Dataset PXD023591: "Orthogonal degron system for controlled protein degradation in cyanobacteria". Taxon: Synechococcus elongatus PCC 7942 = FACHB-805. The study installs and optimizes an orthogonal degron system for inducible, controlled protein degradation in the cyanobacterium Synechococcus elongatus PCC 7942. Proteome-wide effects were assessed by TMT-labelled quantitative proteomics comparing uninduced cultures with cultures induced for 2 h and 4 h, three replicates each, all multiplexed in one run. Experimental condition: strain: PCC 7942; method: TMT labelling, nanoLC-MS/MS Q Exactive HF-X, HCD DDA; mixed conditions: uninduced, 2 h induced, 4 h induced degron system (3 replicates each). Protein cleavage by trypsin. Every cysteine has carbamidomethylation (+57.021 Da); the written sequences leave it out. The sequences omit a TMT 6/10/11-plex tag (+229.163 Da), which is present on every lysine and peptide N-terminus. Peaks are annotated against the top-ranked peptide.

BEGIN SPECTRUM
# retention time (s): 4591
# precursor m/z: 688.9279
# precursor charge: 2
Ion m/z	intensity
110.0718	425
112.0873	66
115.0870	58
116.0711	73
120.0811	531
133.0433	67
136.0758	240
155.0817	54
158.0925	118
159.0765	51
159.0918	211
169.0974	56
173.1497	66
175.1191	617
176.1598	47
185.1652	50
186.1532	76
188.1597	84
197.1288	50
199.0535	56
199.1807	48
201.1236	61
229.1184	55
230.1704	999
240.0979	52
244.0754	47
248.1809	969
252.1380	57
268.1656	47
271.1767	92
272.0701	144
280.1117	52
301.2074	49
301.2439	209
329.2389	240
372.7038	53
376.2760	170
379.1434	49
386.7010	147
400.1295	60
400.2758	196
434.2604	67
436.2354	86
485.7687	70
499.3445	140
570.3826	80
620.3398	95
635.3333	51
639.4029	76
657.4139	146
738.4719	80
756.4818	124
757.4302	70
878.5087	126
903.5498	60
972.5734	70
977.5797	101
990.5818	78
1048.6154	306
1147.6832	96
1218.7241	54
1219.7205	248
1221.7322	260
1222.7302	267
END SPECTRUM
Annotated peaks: y1 +R = 175.1191; y8 = 878.5087; y9 +V = 977.5797; y10 +A = 1048.6154; b1 +V = 329.2389; b2 +A = 400.2758; b3 +V = 499.3445; b4 +A = 570.3826; b5 +S = 657.4139; b6 +V = 756.4818; b7 +F = 903.5498; b8 +S = 990.5818; y1-NH3 = 158.0925; y2-NH3 = 271.1767; b5-H2O = 639.4029; b6-H2O = 738.4719; b8-H2O = 972.5734; a1 = 301.2439; imm(R-NH3) = 112.0873; imm(F) = 120.0811; cleaved tag = 230.1704
Candidate: VAVASVFSVIR
Estimated confidence: confident, 99%
Modifications: only the fixed ones
Molecular formula: C61[13C]4H110N15[15N]O16
Monoisotopic mass: 1375.8390 Da
Mass error: +1.6 ppm
Intensity explained: 47%
Bonds covered: 9 of 10
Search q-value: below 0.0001
Observed mass: 1375.841 Da